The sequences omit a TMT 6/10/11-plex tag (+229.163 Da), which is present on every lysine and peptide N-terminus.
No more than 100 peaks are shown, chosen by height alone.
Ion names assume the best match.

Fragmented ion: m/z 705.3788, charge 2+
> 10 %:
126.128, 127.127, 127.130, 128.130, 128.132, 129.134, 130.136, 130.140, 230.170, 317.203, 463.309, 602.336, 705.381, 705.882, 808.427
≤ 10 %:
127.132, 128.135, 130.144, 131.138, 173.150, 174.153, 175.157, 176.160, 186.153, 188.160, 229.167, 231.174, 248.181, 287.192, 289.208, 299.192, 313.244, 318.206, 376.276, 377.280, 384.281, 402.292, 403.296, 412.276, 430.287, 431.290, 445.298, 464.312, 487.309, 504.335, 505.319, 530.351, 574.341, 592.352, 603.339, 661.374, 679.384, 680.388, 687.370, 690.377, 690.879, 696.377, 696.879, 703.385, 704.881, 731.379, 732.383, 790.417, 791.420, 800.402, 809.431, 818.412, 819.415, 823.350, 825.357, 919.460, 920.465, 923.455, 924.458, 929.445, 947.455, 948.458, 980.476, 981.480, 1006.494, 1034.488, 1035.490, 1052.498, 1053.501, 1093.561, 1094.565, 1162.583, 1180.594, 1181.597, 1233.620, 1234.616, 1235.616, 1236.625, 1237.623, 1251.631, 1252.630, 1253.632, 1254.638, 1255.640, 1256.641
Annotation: y1 (376.276), y2 (463.309), y3 (592.352), y4 (679.384), y5 (808.427), y6 (923.455), y7 (980.476), y8 (1093.561), b1 (317.203), b2 (430.287), b3 (487.309), b4 (602.336), b5 (731.379), b6 (818.412), b7 (947.455), b8 (1034.488), y2-H2O (445.298), y3-H2O (574.341), y4-H2O (661.374), y5-H2O (790.417), b2-H2O (412.276), b6-H2O (800.402), b7-H2O (929.445), a1 (289.208), a2 (402.292), a5 (703.385), a7 (919.460), a8 (1006.494), precursor-H2O^2+ (696.377), precursor^2+ (705.381), whole tag (230.170), tag reporter (126.128), tag reporter (127.127), tag reporter (127.130), tag reporter (127.132), tag reporter (128.130), tag reporter (128.132), tag reporter (128.135), tag reporter (129.134), tag reporter (130.136), tag reporter (130.140), tag reporter (130.144), tag reporter (131.138), whole tag isotope (231.174), b1 isotope (318.206), y1 isotope (377.280), a2 isotope (403.296), b2 isotope (431.290), y2 isotope (464.312), b4 isotope (603.339), y4 isotope (680.388), precursor-H2O^2+ isotope (696.879), precursor^2+ isotope (705.882), b5 isotope (732.383), y5-H2O isotope (791.420), y5 isotope (809.431), b6 isotope (819.415), a7 isotope (920.465), y6 isotope (924.458), b7 isotope (948.458), y7 isotope (981.480), b8 isotope (1035.490), y8 isotope (1094.565)
Peptide matches:
1. SLGDESESK - almost certain
Theoretical neutral mass: 1408.7451 Da
Precursor mass error: -1.5 ppm
Cleavages seen: 8 of 8
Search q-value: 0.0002
Observed mass: 1408.743 Da
Order not shown by the fragments: none

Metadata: The sample material stems from Drosophila melanogaster. Recorded for this sample: run type: fraction series; strain: w1118; material: thorax (skeletal muscle), male; mixed conditions: age 1 week and 8 weeks; fraction: 1. Digested with trypsin. Instrument = Orbitrap Fusion; fragmentation = HCD.